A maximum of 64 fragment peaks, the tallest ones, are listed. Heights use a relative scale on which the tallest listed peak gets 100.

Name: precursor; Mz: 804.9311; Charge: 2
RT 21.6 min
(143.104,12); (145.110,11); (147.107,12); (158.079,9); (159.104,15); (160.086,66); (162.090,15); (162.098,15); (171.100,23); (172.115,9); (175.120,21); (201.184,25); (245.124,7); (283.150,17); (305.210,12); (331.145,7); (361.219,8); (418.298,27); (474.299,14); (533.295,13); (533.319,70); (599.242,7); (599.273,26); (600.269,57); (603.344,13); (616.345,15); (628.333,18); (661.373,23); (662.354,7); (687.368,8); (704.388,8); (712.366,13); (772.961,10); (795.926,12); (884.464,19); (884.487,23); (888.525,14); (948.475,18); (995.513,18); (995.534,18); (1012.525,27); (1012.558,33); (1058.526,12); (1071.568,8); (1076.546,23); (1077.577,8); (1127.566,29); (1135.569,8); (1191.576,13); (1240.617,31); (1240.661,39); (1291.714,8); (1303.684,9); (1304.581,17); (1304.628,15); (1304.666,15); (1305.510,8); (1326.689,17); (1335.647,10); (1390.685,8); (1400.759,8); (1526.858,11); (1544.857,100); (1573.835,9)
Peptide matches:
* (+304.21)-LDQPM(+15.99)TEIVSR (secure, 99%)
Modified residues: an iTRAQ 8-plex tag on the N-terminus and oxidation on M5
Elemental formula: C61[13C]7H117N18[15N]O23S
Calculated monoisotopic mass: 1607.8496 Da
Precursor mass error: -1.2 ppm
Intensity explained: 29%
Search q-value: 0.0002
Protein: Ubiquitin-like modifier-activating enzyme 1 (Uba1, Q02053)
Peak labels:
(143.104,12) <unknown>; (145.110,11) <unknown>; (147.107,12) <unknown>; (158.079,9) <unknown>; (159.104,15) <unknown>; (160.086,66) <unknown>; (162.090,15) <unknown>; (162.098,15) <unknown>; (171.100,23) <unknown>; (172.115,9) <unknown>; (175.120,21) <y1>; (201.184,25) <unknown>; (245.124,7) <y2-NH3>; (283.150,17) <unknown>; (305.210,12) <cleaved tag>; (331.145,7) <unknown>; (361.219,8) <y3>; (418.298,27) <b1>; (474.299,14) <y4>; (533.295,13) <unknown>; (533.319,70) <b2>; (599.242,7) <unknown>; (599.273,26) <unknown>; (600.269,57) <unknown>; (603.344,13) <y5>; (616.345,15) <unknown>; (628.333,18) <unknown>; (661.373,23) <b3>; (662.354,7) <unknown>; (687.368,8) <y6-NH3>; (704.388,8) <y6>; (712.366,13) <unknown>; (772.961,10) <unknown>; (795.926,12) <prec-H2O²⁺>; (884.464,19) <unknown>; (884.487,23) <y8-CH4SO>; (888.525,14) <unknown>; (948.475,18) <y8>; (995.513,18) <unknown>; (995.534,18) <unknown>; (1012.525,27) <unknown>; (1012.558,33) <unknown>; (1058.526,12) <y9-H2O>; (1071.568,8) <unknown>; (1076.546,23) <y9>; (1077.577,8) <unknown>; (1127.566,29) <y10-CH4SO>; (1135.569,8) <b7>; (1191.576,13) <y10>; (1240.617,31) <unknown>; (1240.661,39) <unknown>; (1291.714,8) <unknown>; (1303.684,9) <unknown>; (1304.581,17) <unknown>; (1304.628,15) <unknown>; (1304.666,15) <unknown>; (1305.510,8) <unknown>; (1326.689,17) <unknown>; (1335.647,10) <unknown>; (1390.685,8) <unknown>; (1400.759,8) <unknown>; (1526.858,11) <unknown>; (1544.857,100) <unknown>; (1573.835,9) <unknown>

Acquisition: Taxon: Mus musculus. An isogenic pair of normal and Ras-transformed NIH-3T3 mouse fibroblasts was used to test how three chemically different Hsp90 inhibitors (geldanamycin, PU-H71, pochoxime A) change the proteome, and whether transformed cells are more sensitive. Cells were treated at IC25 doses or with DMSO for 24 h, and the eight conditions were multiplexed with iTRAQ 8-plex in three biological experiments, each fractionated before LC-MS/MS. The proteins underwent trypsin digestion. Mass spectrometer: TripleTOF 5600.